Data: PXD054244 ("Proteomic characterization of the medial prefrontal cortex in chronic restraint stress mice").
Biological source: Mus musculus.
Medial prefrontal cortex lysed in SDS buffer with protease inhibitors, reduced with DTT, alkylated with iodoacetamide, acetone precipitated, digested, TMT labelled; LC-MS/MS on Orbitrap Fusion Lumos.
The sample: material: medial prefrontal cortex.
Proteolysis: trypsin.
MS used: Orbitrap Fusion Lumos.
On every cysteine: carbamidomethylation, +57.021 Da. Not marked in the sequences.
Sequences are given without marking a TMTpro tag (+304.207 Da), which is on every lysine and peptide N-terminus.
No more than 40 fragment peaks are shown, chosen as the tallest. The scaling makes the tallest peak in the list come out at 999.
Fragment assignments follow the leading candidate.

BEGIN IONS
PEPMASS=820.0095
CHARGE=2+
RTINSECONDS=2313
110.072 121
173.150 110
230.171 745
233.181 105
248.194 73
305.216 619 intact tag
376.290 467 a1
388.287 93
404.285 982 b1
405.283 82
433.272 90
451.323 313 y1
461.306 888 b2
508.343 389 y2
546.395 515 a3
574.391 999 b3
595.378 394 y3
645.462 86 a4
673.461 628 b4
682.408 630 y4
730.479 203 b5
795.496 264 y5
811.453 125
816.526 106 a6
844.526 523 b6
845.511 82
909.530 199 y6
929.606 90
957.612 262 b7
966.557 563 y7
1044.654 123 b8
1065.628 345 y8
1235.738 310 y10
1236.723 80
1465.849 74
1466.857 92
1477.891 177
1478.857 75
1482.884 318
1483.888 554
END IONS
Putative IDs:
* VGIVGNLSSGK, probability 99%
Formula: C60[13C]14H129N15[15N]4O21
Calculated mass: 1637.9962 Da
Error: +5.1 ppm
Intensity explained: 76%
Cleavages seen: 10 of 10
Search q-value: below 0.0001
Species: Mus musculus
Precursor neutral mass: 1638.004 Da
Residues the ladder does not order: none